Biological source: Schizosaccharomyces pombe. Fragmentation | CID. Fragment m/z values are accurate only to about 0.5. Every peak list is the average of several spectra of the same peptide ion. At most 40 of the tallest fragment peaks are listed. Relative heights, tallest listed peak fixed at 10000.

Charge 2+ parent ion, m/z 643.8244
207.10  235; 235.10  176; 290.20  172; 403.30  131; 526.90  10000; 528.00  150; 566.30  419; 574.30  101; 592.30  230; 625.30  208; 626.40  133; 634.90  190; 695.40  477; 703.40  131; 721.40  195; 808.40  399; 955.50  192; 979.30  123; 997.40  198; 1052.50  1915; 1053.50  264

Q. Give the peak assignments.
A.
290.20 → y2 +DR
403.30 → y3 +L
566.30 → y4 +Y
695.40 → y5 +E
808.40 → y6 +L
1052.50 → y8 +PF
526.90 → y8++
235.10 → b2 +SF
592.30 → b5 +PFL
721.40 → b6 +E
574.30 → b5-H2O
703.40 → b6-H2O
207.10 → a2
1053.50 → y8 iso1

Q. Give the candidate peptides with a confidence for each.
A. SFPFLEYLDR
Match confidence: almost certain